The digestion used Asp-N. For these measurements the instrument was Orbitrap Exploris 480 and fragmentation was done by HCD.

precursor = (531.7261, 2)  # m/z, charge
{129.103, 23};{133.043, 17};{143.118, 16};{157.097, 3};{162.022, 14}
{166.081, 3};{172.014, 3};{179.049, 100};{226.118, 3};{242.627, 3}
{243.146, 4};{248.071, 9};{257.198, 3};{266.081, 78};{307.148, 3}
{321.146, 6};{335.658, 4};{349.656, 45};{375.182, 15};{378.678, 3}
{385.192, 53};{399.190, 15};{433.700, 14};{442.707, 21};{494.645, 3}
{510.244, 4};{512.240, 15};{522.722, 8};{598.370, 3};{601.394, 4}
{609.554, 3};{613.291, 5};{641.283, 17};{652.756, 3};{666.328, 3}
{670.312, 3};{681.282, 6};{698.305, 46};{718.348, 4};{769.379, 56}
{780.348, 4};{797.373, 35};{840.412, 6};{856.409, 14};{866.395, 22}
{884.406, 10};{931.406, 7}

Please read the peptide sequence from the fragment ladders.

Charge 2+ and m/z 531.7261 put the neutral mass of the precursor at 1061.438 Da.

y ladder (C-terminus first), start = water + proton (19.018):
y1 179.049: +160.031 = C(+57.02)
y2 266.081: +87.032 = S
y? 931.406: +665.325 = an open gap
Remaining mass between the last y ion and MH+: 131.04 = M

b ions in order from the N-terminus, measured from a proton (1.007):
b? 375.182: +374.175 = an open gap
b? 512.240: +137.058 = H
b? 641.283: +129.043 = E
b? 698.305: +57.022 = G
b? 797.373: +99.068 = V
b? 884.406: +87.033 = S
Gap between the last b ion and the whole peptide (MH+, less water): 160.03 = C(+57.02)

Given the precursor mass, the b ion at 375.182 and the y ion at 931.406 break bonds that are 243.14 apart: a gap consistent with D + K, or R + S

From these steps alone: M<gap 243.14>HEGVSC(cam).

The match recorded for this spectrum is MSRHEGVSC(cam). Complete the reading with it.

243.14: SR, 243.133 by calculation
Whole peptide: calculated 1061.438 Da, measured 1061.438.

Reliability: 0.99
Peaks accounted for: 129.103: int GV-CO | 133.043: imm C(cam) | 157.097: int GV | 179.049: y1 | 248.071: y2-H2O | 266.081: y2 | 321.146: b5^2 | 349.656: b6^2 | 375.182: b3 | 399.190: b7^2 | 433.700: b8-H2O^2 | 442.707: b8^2 | 510.244: int SRHE | 512.240: b4 | 522.722: precursor-H2O^2 | 613.291: a5 | 641.283: b5 | 670.312: a6 | 681.282: b6-NH3 | 698.305: b6 | 769.379: a7 | 780.348: b7-NH3 | 797.373: b7 | 856.409: a8 | 866.395: b8-H2O | 884.406: b8 | 931.406: y8